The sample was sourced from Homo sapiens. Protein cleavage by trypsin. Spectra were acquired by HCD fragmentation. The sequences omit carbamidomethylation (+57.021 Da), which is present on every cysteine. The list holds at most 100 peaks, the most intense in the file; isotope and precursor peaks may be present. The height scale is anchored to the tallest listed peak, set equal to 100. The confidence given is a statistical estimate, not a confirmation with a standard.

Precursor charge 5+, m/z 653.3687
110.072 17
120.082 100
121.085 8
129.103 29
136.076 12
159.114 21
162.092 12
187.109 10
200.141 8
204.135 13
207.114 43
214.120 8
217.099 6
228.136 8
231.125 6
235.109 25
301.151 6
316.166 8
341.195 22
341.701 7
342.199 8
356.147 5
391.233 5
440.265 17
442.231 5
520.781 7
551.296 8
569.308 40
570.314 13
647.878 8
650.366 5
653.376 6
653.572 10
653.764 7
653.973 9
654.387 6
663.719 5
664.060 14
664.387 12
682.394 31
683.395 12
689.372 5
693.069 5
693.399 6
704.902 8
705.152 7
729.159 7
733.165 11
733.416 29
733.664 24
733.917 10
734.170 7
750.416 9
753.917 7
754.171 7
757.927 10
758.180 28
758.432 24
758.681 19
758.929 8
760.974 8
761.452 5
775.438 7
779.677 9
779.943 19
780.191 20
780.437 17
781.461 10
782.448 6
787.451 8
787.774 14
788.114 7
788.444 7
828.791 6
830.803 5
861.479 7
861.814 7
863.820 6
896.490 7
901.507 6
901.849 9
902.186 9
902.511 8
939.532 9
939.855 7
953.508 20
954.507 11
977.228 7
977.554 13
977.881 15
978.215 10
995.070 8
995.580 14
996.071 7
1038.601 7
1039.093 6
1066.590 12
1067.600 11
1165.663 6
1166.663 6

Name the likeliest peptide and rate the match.
1. FSVNLDVKHFSPEELKVKVLGDVIEVHGK, 99%

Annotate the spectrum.
  110.072 Imm-H
  120.082 Imm-F
  121.085 Imm-F M+1
  129.103 y1-H2O
  187.109 y2-NH3
  204.135 y2
  207.114 a2
  214.120 int(VN)
  217.099 b2-H2O
  228.136 y6^3
  235.109 b2
  301.151 int(SVN)
  316.166 b3-H2O
  341.195 y3
  342.199 y3 M+1
  356.147 int(PEE)
  391.233 y7^2
  440.265 y4
  442.231 int(VNLD)
  520.781 b9^2
  551.296 y5-H2O
  569.308 y5
  570.314 y5 M+1
  663.719 y18^3
  682.394 y6
  683.395 y6 M+1
  760.974 y14^2
  781.461 y7
  787.451 y21^3
  896.490 y8
  901.507 y24^3
  901.849 y24^3 M+1
  902.186 y24^3 M+2
  953.508 y9
  954.507 y9 M+1
  977.228 y26^3
  977.554 y26^3 M+1
  977.881 y26^3 M+2
  978.215 y26^3 M+3
  995.070 y18^2
  995.580 y18^2 M+1
  1038.601 y19^2
  1066.590 y10
  1067.600 y10 M+1
  1165.663 y11
  1166.663 y11 M+1

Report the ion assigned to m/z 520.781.
The ion b9^2 accounts for m/z 520.781: the first 9 residues (FSVNLDVKH), charge 2+.

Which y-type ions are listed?
y2, y3, y4, y5, y6, y7, y8, y9, y10, y11, y14, y18, y19, y21, y24 and y26.

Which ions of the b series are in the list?
b2 and b9.